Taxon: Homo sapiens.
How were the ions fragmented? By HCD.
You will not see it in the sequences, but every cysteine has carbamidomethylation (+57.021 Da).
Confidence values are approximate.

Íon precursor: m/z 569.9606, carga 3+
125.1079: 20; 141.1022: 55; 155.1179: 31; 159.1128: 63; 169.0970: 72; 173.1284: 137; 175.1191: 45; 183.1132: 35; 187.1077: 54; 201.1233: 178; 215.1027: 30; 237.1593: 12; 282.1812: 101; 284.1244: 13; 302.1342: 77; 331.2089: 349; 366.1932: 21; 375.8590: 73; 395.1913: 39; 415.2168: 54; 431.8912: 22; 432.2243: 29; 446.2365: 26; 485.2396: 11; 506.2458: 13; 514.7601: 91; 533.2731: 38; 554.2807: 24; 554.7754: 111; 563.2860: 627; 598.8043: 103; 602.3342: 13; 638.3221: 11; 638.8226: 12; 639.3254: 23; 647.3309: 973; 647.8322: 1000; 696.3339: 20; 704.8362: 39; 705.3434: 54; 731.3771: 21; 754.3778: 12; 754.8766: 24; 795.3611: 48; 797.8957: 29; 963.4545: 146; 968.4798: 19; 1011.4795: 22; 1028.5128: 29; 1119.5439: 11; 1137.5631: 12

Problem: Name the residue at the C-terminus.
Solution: Residue: arginine (R).

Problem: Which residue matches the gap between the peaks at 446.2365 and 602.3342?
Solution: A difference of 156.0977 is observed; it matches arginine (R), residue mass 156.1011.

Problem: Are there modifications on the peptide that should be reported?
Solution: None.

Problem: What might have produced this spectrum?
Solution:
1) LSVDPAPPAEERDVGR (prob. 0.99)

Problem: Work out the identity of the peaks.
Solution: {"647.8322": "y12^2+ iso1", "647.3309": "y12^2+", "563.2860": "y10^2+", "331.2089": "y3", "201.1233": "b2", "173.1284": "a2", "554.7754": "y10-17^2+", "598.8043": "y11^2+", "282.1812": "b3-18", "514.7601": "y9^2+", "302.1342": "internal SVD", "169.0970": "internal PA", "159.1128": "internal SV-28", "141.1022": "internal PA-28", "187.1077": "internal SV", "415.2168": "b4", "175.1191": "y1", "395.1913": "internal PPAE", "183.1132": "b2-18", "215.1027": "internal VD", "1028.5128": "y9", "797.8957": "y15^2+", "446.2365": "y4", "554.2807": "y10-18^2+", "1011.4795": "y9-17", "731.3771": "y6", "366.1932": "y6^2+", "696.3339": "y13-17^2+", "284.1244": "internal DPA", "506.2458": "y9-17^2+", "602.3342": "y5", "638.8226": "y12-17^2+", "754.3778": "y14^2+", "638.3221": "y12-18^2+"}

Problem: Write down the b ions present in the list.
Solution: b2 and b4.

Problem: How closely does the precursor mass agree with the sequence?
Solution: The expected m/z is 569.9602, making the error +0.7 ppm.